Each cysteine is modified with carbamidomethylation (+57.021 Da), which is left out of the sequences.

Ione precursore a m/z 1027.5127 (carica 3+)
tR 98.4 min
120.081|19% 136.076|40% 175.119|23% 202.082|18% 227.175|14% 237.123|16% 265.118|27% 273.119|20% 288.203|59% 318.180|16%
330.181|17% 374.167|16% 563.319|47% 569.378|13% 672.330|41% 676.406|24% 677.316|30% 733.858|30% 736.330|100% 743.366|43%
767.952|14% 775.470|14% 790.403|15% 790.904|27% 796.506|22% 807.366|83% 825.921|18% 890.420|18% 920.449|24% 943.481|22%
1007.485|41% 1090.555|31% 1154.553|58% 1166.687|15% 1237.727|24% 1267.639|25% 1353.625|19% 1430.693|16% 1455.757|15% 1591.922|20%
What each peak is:
120.081  imm(F)
136.076  imm(Y)
175.119  y1
202.082  b2
227.175  internal-LL
237.123  internal-YT-CO
265.118  internal-YT
273.119  b3
288.203  y2
374.167  b4
672.330  y6-CH4SO
736.330  y6
743.366  y7-CH4SO
807.366  y7
890.420  b9
920.449  y8
943.481  y9-CH4SO
1007.485  y9
1090.555  y10-CH4SO
1267.639  y11
1353.625  b13
1430.693  y12
Shortlist:
1) NSATSTTNLYTQALLAYIFSLAGEM[+15.9949]DIR (99%)
Molecular formula: C135H214N34O46S; Calculated monoisotopic mass: 3079.5172 Da; Intensity explained: 63%; Organism: Homo sapiens; Order not fixed by the main ion series: N1-S2, S5-L9, Y10-A13, L14-A16, I18-F19, G23-D26

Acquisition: Sample from Homo sapiens. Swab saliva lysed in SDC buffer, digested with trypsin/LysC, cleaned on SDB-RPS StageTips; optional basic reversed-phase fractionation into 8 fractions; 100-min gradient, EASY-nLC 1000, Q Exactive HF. For digestion, trypsin was used. Method used for fragmentation: HCD.